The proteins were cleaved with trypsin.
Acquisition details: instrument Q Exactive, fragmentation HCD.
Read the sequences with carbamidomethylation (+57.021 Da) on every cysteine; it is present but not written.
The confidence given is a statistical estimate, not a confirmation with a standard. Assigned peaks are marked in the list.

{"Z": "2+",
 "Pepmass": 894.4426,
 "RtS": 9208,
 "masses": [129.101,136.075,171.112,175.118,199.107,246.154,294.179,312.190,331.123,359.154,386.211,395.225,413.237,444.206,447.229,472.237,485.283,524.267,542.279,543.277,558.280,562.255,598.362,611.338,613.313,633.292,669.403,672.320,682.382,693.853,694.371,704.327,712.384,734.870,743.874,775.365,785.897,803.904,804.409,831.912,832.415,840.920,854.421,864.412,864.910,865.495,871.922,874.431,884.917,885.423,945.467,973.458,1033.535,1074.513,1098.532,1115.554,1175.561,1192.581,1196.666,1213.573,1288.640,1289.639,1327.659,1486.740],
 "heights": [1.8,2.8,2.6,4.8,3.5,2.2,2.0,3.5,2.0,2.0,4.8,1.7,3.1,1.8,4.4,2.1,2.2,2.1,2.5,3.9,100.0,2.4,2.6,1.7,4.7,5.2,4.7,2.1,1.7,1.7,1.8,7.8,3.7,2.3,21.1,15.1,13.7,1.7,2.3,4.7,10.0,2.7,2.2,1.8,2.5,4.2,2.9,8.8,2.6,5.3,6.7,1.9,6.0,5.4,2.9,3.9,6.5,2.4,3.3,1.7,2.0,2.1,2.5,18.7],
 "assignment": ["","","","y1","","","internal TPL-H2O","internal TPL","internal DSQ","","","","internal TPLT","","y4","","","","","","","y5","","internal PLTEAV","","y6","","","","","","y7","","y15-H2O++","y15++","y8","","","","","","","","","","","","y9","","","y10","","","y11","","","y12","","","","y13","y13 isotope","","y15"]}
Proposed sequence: [Acetyl]-MKTPLTEAVAAADSQGR (prob. 50%); or MK[Acetyl]TPLTEAVAAADSQGR (prob. 40%)
The peaks do not settle the modification site.
Neutral mass: 1786.871 Da